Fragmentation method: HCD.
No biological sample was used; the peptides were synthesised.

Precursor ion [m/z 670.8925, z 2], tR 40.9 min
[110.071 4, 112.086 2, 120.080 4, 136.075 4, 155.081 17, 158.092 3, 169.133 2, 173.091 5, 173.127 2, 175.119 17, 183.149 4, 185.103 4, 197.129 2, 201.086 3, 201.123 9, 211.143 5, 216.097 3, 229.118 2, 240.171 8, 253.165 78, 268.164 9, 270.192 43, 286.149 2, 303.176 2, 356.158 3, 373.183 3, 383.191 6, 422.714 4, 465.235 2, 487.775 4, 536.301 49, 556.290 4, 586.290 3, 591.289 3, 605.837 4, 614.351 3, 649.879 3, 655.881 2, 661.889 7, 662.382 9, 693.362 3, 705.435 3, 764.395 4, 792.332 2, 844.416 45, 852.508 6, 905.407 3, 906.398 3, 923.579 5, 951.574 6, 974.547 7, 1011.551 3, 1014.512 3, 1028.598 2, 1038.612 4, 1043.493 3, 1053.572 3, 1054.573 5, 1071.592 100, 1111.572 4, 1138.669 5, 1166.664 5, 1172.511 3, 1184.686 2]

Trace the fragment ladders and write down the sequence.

For precursor m/z 670.8925 and charge 2+: neutral mass 1339.770 Da.

The y ladder begins at 19.018 (water plus a proton) and is read from the C-terminus:
y1 175.119: +156.101 = R
y2 303.176: +128.057 = Q
y? 693.362: +390.186 = an unassigned stretch
y? 764.395: +71.033 = A
y? 974.547: +210.152 = a gap that could be L/I + P
y? 1071.592: +97.045 = P
Remaining mass between the last y ion and MH+: 269.19 = a gap that could be L/I + R

From the N-terminus, the b series, with one proton (1.007) as its origin:
b2 270.192: +269.185 = a gap that could be L/I + R
b? 705.435: +435.243 = an unassigned stretch
b? 852.508: +147.073 = F
b? 951.574: +99.066 = V
b? 1038.612: +87.038 = S
b? 1166.664: +128.052 = Q
What is left from the last b ion to MH+ less water: 156.10 = R

Between the cleavages of b 705.435 and y 693.362, by the precursor mass: 57.01 = G

What the steps support is {269.185}P{210.152}AGFVSQR; they leave the rest open.

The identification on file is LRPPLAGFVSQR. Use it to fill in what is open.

The gap of 269.185 is LR, calculated 269.185.
The gap of 210.152 is PL, calculated 210.137.
Its calculated mass is 1339.772 Da, and the precursor gives 1339.770.

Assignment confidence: confident, 99%
Interpreted peaks:
| m/z | ion |
|---|---|
| 112.086 | R-NH3 immonium |
| 120.080 | F immonium |
| 158.092 | y1-NH3 |
| 175.119 | y1 |
| 183.149 | int PL-CO |
| 211.143 | int PL |
| 216.097 | int SQ |
| 253.165 | b2-NH3 |
| 270.192 | b2 |
| 286.149 | y2-NH3 |
| 303.176 | y2 |
| 373.183 | y3-NH3 |
| 487.775 | y9++ |
| 536.301 | y10++ |
| 605.837 | y11-NH3++ |
| 614.351 | y11++ |
| 661.889 | precursor-H2O++ |
| 662.382 | precursor-NH3++ |
| 693.362 | y6 |
| 705.435 | b7 |
| 764.395 | y7 |
| 852.508 | b8 |
| 923.579 | a9 |
| 951.574 | b9 |
| 974.547 | y9 |
| 1038.612 | b10 |
| 1053.572 | y10-H2O |
| 1054.573 | y10-NH3 |
| 1071.592 | y10 |
| 1138.669 | a11 |
| 1166.664 | b11 |